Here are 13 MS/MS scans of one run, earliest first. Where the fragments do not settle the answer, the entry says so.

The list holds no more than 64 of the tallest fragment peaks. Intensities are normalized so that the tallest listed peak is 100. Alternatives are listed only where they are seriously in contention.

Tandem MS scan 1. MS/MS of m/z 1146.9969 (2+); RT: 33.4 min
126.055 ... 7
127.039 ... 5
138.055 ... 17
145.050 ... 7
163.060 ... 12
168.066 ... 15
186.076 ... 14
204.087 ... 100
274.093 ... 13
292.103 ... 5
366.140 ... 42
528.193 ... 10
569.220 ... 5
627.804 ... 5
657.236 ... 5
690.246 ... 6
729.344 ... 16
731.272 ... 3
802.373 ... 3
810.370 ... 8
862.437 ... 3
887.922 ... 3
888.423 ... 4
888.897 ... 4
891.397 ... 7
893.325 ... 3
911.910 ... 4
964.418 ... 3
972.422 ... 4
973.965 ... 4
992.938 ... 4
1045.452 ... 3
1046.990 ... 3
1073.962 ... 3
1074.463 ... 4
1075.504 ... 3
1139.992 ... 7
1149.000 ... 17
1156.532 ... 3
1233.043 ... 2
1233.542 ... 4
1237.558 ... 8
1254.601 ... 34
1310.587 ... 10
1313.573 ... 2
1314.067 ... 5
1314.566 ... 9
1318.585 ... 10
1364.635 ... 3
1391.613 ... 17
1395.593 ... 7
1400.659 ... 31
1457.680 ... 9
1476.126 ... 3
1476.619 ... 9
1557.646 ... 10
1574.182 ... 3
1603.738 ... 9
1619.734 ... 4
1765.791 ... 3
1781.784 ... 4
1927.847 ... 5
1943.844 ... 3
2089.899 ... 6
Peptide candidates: none found

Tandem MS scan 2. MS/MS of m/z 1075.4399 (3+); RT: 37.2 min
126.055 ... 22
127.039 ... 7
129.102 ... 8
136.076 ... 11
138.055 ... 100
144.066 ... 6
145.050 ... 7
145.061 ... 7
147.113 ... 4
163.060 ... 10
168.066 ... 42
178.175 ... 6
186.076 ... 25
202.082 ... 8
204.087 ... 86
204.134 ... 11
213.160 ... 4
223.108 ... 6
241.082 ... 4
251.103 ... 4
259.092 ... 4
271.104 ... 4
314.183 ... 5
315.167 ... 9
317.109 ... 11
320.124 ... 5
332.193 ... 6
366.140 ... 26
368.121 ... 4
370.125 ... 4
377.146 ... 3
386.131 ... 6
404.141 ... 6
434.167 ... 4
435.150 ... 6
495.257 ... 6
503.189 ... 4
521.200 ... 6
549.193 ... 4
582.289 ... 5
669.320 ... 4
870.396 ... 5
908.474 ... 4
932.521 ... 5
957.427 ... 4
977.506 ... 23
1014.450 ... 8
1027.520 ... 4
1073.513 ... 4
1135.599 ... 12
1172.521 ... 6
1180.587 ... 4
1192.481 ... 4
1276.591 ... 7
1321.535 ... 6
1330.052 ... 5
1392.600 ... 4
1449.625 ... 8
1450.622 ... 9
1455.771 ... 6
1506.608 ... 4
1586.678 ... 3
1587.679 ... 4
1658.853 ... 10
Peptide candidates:
* SGGN(deam)SYGSSGSSSYNTGSHGGYGTGSGGSSSYQGK	secure, 98%
PTMs: deamidation on N4 | Theoretical neutral mass: 3223.2835 Da | Precursor mass error: +4.5 ppm | Protein match: Interleukin enhancer-binding factor 3 (Ilf3, Q9Z1X4) | Residues the ladder does not order: S1-G2, Y6-S18, G21-Y22, G23-T24, G27-S29
Matched peaks: y1 at 147.113, y2 at 204.134, y3 at 332.193, y4 at 495.257, y5 at 582.289, y6 at 669.320, y9 at 870.396, y10 at 957.427, y11 at 1014.450, y13 at 1172.521, y15 at 1392.600, y16 at 1449.625, y17 at 1586.678, b2 at 145.061, b3 at 202.082, b4 at 317.109, b5 at 404.141, y1-H2O at 129.102, y3-H2O at 314.183, y3-NH3 at 315.167, b5-H2O at 386.131, b6-H2O at 549.193, Imm-Y at 136.076, y16 isotope at 1450.622, y17 isotope at 1587.679

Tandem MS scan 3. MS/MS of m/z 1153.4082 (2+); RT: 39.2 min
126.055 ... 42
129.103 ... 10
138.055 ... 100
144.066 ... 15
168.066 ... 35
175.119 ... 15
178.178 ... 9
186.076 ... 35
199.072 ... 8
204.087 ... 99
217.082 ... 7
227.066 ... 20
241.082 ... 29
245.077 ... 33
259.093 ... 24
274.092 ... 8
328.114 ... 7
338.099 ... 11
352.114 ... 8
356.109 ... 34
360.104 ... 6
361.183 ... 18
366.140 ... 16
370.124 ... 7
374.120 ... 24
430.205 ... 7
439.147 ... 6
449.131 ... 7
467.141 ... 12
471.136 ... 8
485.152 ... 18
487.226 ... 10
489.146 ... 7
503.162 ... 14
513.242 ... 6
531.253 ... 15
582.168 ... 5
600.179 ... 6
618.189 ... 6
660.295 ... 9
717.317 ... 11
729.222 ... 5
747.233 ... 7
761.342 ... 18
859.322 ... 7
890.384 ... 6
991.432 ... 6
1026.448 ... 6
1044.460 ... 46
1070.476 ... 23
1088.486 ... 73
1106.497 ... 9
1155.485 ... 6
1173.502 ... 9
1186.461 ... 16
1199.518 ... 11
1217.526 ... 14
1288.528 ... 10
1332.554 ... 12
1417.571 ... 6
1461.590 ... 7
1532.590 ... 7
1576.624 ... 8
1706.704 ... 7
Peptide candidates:
* EDEEEDEDEPTETETS(ph)GER	probable, 95%
PTMs: phosphorylation on S16 | Theoretical neutral mass: 2304.7915 Da | Precursor mass error: +4.5 ppm | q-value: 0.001 | Protein match: Proline-rich AKT1 substrate 1 (Akt1s1, Q9D1F4) | Residues the ladder does not order: E1-D2, E5-D6, E7-E9, P10-E12, T13-S16, G17-E18
Matched peaks: y1 at 175.119, y3 at 361.183, y7 at 859.322, y10 at 1186.461, b2 at 245.077, b3 at 374.120, b4 at 503.162, b6 at 747.233, y4-H3PO4 at 430.205, y5-H3PO4 at 531.253, y6-H3PO4 at 660.295, y7-H3PO4 at 761.342, y8-H3PO4 at 890.384, y9-H3PO4 at 991.432, y10-H3PO4 at 1088.486, y11-H3PO4 at 1217.526, y12-H3PO4 at 1332.554, y13-H3PO4 at 1461.590, y14-H3PO4 at 1576.624, b2-H2O at 227.066, b3-H2O at 356.109, b4-H2O at 485.152, b6-H2O at 729.222, a2 at 217.082, internal DED at 360.104, internal EDED at 489.146

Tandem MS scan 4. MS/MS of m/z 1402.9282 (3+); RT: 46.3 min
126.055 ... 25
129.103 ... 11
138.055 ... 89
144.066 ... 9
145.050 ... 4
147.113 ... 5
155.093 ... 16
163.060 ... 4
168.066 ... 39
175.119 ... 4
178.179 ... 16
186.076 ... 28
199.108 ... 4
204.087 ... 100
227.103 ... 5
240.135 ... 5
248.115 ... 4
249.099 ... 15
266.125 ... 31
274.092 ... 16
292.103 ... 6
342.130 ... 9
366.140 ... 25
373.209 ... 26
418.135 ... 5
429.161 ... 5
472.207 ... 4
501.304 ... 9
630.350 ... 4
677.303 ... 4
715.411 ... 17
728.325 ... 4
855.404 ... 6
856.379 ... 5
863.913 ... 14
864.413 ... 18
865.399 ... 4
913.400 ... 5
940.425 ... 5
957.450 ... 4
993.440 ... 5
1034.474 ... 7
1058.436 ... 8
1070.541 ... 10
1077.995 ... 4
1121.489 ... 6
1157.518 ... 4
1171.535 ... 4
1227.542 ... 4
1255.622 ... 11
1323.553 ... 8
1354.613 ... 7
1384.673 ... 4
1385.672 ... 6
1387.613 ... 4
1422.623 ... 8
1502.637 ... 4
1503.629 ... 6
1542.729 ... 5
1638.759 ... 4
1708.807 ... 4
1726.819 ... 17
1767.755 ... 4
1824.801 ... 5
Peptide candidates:
* HQPGQESTQQSDVTEDGESPEDPSGTEGQLS(ph)EEEKPEK via the M+1 peak	secure, 99%
PTMs: phosphorylation on S31 | Theoretical neutral mass: 4204.7354 Da | Protein match: Seipin (Bscl2, Q9Z2E9) | Residues the ladder does not order: H1-Q2, P3-E6, S7-Q9, S11-D12, T14-D16, G17-D22, P23-E33, P36-E37
Matched peaks: y1 at 147.113, y3 at 373.209, y4 at 501.304, y5 at 630.350, y16 at 1824.801, b2 at 266.125, b6 at 677.303, b9 at 993.440, b10 at 1121.489, b12 at 1323.553, b13 at 1422.623, b16 at 1767.755, y1-H2O at 129.103, y8-H3PO4 at 957.450, y9-H3PO4 at 1070.541, y11-H3PO4 at 1255.622, y12-H3PO4 at 1384.673, y14-H3PO4 at 1542.729, y16-H3PO4 at 1726.819, y16-H3PO4++ at 863.913, y19-H3PO4++ at 1034.474, y20-H3PO4++ at 1077.995, b2-H2O at 248.115, b2-NH3 at 249.099, internal PED at 342.130, internal SPED at 429.161, internal PSGTE at 472.207, y16-H3PO4++ isotope at 864.413, y12-H3PO4 isotope at 1385.672

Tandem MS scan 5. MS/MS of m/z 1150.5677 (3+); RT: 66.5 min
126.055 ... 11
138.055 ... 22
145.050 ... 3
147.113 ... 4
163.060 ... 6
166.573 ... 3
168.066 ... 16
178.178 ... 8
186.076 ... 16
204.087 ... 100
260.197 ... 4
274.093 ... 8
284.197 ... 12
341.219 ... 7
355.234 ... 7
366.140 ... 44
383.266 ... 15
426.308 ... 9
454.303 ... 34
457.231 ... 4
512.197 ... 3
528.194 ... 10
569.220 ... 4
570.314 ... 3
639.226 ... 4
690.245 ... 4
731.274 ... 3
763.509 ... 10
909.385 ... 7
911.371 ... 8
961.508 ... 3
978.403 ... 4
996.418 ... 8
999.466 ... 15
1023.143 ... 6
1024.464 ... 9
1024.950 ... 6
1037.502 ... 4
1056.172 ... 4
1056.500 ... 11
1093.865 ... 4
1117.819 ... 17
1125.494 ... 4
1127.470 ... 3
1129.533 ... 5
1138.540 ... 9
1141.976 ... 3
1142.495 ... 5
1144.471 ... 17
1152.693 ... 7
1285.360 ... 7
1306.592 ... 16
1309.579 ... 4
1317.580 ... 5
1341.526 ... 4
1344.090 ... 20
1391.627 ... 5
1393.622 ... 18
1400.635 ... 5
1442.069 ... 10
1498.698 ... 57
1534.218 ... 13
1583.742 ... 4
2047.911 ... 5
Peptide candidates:
* GIIVAPVLPGAYQQSHSQGYGYMHQTSVSSMR	uncertain, 60%
* something unlisted	uncertain, 40%
Matched peaks: y24++ at 1344.090, y25++ at 1400.635, y27++ at 1498.698, y28++ at 1534.218, y29++ at 1583.742, y29+++ at 1056.172, y30+++ at 1093.865, b3 at 284.197, b4 at 383.266, b5 at 454.303, b8 at 763.509, y11-NH3 at 1309.579, y25-H2O++ at 1391.627, a5 at 426.308, y29+++ isotope at 1056.500

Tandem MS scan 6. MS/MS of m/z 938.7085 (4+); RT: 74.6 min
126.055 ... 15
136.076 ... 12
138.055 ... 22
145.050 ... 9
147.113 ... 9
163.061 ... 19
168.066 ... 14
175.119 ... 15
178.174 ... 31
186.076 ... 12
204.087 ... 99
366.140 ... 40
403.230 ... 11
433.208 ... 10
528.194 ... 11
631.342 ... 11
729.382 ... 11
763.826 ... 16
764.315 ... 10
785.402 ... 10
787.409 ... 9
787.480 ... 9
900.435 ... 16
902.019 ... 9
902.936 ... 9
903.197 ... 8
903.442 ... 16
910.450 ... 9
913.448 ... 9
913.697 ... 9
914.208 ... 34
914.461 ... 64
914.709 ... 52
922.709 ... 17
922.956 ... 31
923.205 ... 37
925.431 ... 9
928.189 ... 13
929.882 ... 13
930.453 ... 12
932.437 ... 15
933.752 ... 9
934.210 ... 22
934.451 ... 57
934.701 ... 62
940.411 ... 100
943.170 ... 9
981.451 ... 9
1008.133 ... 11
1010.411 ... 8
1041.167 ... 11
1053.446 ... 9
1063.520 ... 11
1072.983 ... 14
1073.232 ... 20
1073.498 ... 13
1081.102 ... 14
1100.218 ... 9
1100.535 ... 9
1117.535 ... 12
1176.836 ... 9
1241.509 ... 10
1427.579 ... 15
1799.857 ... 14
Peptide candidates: unknown

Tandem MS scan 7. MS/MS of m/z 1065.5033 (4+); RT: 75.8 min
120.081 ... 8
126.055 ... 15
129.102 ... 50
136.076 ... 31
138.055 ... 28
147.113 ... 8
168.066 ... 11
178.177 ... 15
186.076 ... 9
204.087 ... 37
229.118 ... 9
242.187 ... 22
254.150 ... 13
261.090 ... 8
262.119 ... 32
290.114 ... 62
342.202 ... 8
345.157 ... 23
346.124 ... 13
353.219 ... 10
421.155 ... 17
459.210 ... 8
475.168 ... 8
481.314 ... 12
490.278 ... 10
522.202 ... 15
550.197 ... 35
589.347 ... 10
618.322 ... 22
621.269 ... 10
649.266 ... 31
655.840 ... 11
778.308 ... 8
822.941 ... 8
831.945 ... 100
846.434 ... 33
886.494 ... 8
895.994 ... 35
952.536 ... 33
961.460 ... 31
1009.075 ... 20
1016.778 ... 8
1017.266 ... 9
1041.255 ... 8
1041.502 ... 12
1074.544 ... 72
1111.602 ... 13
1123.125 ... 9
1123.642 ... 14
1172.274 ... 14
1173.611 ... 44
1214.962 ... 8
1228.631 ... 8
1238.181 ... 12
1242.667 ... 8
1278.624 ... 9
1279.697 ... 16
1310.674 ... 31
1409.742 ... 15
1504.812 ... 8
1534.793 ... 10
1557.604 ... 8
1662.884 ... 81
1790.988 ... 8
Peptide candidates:
* GS(ph)YMEVEDNRS(ph)QVETEDLILKPGVVHVIDIDRGEEK	probable, 90%
PTMs: phosphorylation on S2 and phosphorylation on S11 | Theoretical neutral mass: 4257.9542 Da | Precursor mass error: +7.0 ppm | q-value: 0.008 | Protein match: Aquaporin-4 (Aqp4, P55088) | Residues the ladder does not order: G1-E14, T15-E16, D17-L18, P22-V24, I30-D31, R32-E35
Matched peaks: y1 at 147.113, y5 at 618.322, y7 at 846.434, y8 at 961.460, y9 at 1074.544, y10 at 1173.611, y11 at 1310.674, y11++ at 655.840, y12 at 1409.742, y15 at 1662.884, y15++ at 831.945, y16 at 1790.988, y16++ at 895.994, y17++ at 952.536, y18++ at 1009.075, y20++ at 1123.125, y22++ at 1238.181, y1-H2O at 129.102, y15-H2O++ at 822.941, b3-H3PO4 at 290.114, b4-H3PO4 at 421.155, b5-H3PO4 at 550.197, b6-H3PO4 at 649.266, b7-H3PO4 at 778.308, b13-H3PO4 at 1557.604, internal EV at 229.118, internal LK at 242.187, internal PGV at 254.150, internal ME at 261.090, internal DLI at 342.202, internal TED at 346.124, internal PGVV at 353.219, internal VETE at 459.210, internal ETED at 475.168, internal PGVVH at 490.278, internal PGVVHV at 589.347, Imm-Y at 136.076

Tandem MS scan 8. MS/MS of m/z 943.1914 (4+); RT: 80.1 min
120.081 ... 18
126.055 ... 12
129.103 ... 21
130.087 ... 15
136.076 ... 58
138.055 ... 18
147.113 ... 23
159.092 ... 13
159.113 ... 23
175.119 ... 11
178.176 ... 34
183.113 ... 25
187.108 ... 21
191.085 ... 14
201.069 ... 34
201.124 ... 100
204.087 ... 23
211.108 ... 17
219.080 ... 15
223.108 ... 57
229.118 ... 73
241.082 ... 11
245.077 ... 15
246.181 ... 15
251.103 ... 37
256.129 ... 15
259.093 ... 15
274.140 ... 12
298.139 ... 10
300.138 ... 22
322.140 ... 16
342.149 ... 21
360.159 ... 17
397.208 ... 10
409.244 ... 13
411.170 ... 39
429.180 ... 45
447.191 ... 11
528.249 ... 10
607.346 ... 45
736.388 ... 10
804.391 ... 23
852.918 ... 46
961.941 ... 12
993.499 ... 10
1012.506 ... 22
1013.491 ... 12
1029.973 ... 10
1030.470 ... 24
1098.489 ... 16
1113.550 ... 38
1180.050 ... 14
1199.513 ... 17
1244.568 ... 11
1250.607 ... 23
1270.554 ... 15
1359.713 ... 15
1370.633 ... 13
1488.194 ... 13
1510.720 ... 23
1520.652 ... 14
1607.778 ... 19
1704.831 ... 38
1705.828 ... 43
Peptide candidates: no confident match

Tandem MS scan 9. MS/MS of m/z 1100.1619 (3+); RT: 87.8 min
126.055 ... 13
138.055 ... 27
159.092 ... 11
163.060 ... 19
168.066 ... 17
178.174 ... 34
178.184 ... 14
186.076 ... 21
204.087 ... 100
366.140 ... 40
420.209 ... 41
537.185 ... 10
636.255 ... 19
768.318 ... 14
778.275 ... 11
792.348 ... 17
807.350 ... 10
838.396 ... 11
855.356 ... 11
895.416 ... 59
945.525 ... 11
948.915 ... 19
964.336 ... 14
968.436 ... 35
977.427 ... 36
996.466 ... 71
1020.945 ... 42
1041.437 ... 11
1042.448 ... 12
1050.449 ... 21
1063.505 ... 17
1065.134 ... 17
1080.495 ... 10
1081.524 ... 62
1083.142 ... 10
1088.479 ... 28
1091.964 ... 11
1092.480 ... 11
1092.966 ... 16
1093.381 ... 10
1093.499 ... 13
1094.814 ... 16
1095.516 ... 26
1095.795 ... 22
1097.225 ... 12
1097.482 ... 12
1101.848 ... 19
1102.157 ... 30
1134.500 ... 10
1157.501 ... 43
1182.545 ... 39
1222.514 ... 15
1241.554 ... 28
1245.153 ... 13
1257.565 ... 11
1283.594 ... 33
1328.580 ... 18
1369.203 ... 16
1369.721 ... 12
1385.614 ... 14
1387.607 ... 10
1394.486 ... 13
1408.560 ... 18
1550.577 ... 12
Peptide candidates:
* VFDAGDYSLLC(cam)SGPSENGQTWTGGDFVSSDK via the M+2 peak	outside chance, 20%
* VFDAGDYSLLC(cam)SGPSEN(deam)GQTWTGGDFVSSDK via the M+1 peak	outside chance, 10%
* something unlisted	favoured, 70%
A deamidated peptide is hard to tell from a heavier isotope of the unmodified one.
Matched peaks, taking the likeliest candidate: b7 at 768.318, b8 at 855.356, b9 at 968.436, b10 at 1081.524, b11 at 1241.554, b12 at 1328.580, b13 at 1385.614, b10-H2O at 1063.505, p-H2O+++ at 1093.499, Imm-W at 159.092

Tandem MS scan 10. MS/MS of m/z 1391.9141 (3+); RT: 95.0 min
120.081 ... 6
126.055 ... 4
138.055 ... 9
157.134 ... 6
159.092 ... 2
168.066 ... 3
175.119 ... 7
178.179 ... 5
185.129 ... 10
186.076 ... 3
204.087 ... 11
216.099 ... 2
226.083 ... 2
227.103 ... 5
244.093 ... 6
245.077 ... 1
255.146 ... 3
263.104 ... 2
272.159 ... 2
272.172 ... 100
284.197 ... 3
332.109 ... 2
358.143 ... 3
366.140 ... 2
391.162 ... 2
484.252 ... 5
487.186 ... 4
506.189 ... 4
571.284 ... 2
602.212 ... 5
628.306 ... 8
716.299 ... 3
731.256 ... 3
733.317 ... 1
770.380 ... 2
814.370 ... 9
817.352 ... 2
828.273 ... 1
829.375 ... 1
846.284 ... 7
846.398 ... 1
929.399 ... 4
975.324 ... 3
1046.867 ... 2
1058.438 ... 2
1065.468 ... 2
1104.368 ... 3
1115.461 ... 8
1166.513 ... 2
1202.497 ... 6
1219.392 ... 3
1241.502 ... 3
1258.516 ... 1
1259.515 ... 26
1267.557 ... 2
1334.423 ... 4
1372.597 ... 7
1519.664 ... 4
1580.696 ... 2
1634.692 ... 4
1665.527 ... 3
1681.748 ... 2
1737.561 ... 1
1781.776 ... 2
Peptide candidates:
* ALVPEM(ox)EDEDEEDDSEDAINEFDFLGSGEDGEGSPDPR via the M+1 peak	favoured, 80%
* ALVPEM(ox)EDEDEEDDSEDAIN(deam)EFDFLGSGEDGEGSPDPR	outside chance, 5%
A deamidated peptide is hard to tell from a heavier isotope of the unmodified one.
Protein match: Striatin-4 (Strn4, P58404)
Matched peaks, taking the likeliest candidate: y1 at 175.119, y2 at 272.172, y4 at 484.252, y5 at 571.284, y6 at 628.306, y8 at 814.370, y9 at 929.399, y10 at 1058.438, y11 at 1115.461, y12 at 1202.497, y13 at 1259.515, y14 at 1372.597, y15 at 1519.664, y16 at 1634.692, y17 at 1781.776, b2 at 185.129, b3 at 284.197, y2-NH3 at 255.146, y13-H2O at 1241.502, a2 at 157.134, internal NE-CO at 216.099, internal NE-H2O at 226.083, internal PE at 227.103, internal NE at 244.093, internal ED at 245.077, internal FD at 263.104, internal DSE at 332.109, internal NEF at 391.162, internal NEFD at 506.189, Imm-F at 120.081

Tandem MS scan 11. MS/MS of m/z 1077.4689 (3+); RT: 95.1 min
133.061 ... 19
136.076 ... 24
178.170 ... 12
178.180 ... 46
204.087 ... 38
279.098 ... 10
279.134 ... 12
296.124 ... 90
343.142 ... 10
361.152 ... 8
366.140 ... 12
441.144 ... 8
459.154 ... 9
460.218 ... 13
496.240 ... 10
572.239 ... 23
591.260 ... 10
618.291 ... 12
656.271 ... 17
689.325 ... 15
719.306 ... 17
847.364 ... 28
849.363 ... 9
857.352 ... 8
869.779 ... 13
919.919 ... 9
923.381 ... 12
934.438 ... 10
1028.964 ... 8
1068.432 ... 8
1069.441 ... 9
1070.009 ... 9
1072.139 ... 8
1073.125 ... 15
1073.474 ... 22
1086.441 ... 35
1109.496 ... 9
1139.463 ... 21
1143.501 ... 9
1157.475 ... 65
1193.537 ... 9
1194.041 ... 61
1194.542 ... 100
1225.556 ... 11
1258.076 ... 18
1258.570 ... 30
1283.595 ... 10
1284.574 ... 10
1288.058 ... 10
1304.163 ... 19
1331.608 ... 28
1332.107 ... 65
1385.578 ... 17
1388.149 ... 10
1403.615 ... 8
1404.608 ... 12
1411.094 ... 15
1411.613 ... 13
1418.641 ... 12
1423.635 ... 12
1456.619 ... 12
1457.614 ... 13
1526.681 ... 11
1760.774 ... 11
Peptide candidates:
* SSWVMTC(cam)AYAPSGNYVAC(cam)GGLDNIC(cam)SIYN	probable, 90%
PTMs: carbamidomethylation on C7, carbamidomethylation on C18 and carbamidomethylation on C25 | Theoretical neutral mass: 3229.3613 Da | Precursor mass error: +7.3 ppm | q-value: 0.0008 | Residues the ladder does not order: S1-W3, T6-A8, P11-V16, G19-I24, S26-I27
Matched peaks: y1 at 133.061, y2 at 296.124, y4 at 496.240, y5 at 656.271, y11 at 1225.556, y12 at 1385.578, y13 at 1456.619, b3 at 361.152, b4 at 460.218, b5 at 591.260, b8 at 923.381, b9 at 1086.441, b10 at 1157.475, y2-NH3 at 279.098, b3-H2O at 343.142, b9-H2O at 1068.432, b10-H2O at 1139.463, internal PSGNYV at 618.291, Imm-Y at 136.076, b9-H2O isotope at 1069.441, y13 isotope at 1457.614

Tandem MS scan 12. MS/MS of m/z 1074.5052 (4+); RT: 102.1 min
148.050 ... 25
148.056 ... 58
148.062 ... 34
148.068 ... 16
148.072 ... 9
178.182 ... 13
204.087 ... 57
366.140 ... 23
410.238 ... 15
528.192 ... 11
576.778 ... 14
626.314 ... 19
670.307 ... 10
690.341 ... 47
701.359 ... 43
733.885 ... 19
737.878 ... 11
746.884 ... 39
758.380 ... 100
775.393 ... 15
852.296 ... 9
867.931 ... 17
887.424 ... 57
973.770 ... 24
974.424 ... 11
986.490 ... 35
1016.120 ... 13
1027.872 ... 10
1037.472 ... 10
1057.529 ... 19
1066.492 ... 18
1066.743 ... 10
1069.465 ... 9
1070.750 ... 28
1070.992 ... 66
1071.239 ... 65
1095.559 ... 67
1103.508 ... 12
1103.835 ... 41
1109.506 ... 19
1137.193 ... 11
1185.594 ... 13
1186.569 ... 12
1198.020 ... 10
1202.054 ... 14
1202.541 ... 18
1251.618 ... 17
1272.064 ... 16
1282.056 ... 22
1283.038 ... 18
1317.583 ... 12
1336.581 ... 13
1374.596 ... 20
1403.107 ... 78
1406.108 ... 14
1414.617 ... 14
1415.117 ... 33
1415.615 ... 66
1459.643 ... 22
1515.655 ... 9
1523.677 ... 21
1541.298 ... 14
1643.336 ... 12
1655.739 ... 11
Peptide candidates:
* EMQENDASMQNVVFDYLHATAFQGTPLAQAVEGPSENVR via the M+1 peak	uncertain, 50%
* something unlisted	uncertain, 50%
Matched peaks: y6 at 701.359, y7 at 758.380, y8 at 887.424, y9 at 986.490, y10 at 1057.529, y11 at 1185.594, y14++ at 733.885, b21++ at 1198.020, b25++ at 1414.617, b25-NH3++ at 1406.108, internal PLAQ at 410.238, b25++ isotope at 1415.117, b25++ 2nd isotope at 1415.615

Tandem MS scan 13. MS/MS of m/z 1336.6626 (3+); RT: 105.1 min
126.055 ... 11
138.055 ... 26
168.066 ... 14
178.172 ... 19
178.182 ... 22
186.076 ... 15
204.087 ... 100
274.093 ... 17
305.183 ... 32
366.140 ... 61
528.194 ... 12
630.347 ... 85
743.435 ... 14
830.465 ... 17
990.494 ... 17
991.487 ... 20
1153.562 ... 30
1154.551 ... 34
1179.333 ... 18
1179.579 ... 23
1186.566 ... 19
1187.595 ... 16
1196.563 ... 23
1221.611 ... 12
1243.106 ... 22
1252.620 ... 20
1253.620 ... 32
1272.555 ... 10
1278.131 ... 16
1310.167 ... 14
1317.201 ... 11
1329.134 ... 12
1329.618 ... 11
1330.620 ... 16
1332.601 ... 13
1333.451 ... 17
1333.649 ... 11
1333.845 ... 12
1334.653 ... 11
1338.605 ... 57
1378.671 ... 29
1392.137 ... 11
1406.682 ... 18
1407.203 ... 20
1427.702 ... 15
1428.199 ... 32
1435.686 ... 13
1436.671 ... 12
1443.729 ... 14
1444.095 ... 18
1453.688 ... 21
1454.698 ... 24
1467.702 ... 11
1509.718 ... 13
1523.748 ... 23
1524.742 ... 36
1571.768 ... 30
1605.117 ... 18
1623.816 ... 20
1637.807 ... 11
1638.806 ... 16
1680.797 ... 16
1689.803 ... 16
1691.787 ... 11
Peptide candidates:
* HEWITTEEGIGTVGISN(deam)FAQEALGDVVYC(cam)SLPEVGTK	outside chance, 35%
* HEWITTEEGIGTVGISNFAQ(deam)EALGDVVYC(cam)SLPEVGTK	outside chance, 20%
* HEWITTEEGIGTVGISNFAQEALGDVVYC(cam)SLPEVGTK via the M+1 peak	outside chance, 5%
* something unlisted	uncertain, 40%
Matched peaks, taking the likeliest candidate: y3 at 305.183, y6 at 630.347, y7 at 743.435, y8 at 830.465, y9 at 990.494, y10 at 1153.562, y11 at 1252.620, y14 at 1523.748, y24++ at 1278.131, y27++ at 1406.682, b10 at 1196.563, b13 at 1453.688, b15 at 1623.816, b22++ at 1186.566, b23++ at 1243.106, b25++ at 1329.134, b26++ at 1378.671, b27++ at 1428.199, b28++ at 1509.718, b31++ at 1689.803, y12-NH3 at 1334.653, b13-H2O at 1435.686, b31-H2O++ at 1680.797, b13 isotope at 1454.698, y14 isotope at 1524.742

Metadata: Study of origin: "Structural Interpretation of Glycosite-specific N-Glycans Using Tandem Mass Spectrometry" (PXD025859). Recorded for this sample: organism: Mus musculus; material: brain; treatment: untreated; extract: MAX glycopeptide enrichment. Peptides were generated by digestion with trypsin. Acquisition: HCD on Orbitrap Fusion Lumos.